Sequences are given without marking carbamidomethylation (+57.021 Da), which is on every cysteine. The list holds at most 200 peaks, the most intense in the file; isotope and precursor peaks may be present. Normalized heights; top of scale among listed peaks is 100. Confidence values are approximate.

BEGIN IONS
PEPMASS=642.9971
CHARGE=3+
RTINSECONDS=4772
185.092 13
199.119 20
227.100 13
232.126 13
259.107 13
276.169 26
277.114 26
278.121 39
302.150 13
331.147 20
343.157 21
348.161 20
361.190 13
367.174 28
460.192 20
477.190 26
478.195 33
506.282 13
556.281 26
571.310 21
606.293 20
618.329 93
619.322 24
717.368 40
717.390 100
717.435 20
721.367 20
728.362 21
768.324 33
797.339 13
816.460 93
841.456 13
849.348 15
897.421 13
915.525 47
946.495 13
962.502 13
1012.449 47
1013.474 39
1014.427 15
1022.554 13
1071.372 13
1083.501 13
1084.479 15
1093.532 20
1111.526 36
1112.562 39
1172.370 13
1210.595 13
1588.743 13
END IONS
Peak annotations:
276.169,y2+ +TR
618.329,y5+ +NDL
717.390,y6+ +V
816.460,y7+ +V
915.525,y8+ +V
571.310,y10++ +PE
1012.449,b10+
1111.526,b11+ +V
1210.595,b12+ +V
1093.532,b11-H2O+
Candidate: SKSPSPDSPEVVVNDLTR
Reliability: 0.90
Modified residues: none; Calculated mass: 1925.9694 Da; Mass error: +0.0 ppm; Bond coverage: 6 of 17; Protein: Ubiquitin protein ligase BRE1 (D915_004539, A0A4E0S1I9); Species: Fasciola hepatica; Residues the ladder does not order: S1-S8, P9-E10, N14-L16, T17-R18

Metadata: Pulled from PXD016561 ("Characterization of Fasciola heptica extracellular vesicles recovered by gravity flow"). Origin (species): Fasciola hepatica. Sample conditions: material: extracellular vesicles from excretory-secretory products; time: adult stage, 5 h culture; extract: gravity flow dialysis isolation. Enzyme used for proteolysis: trypsin.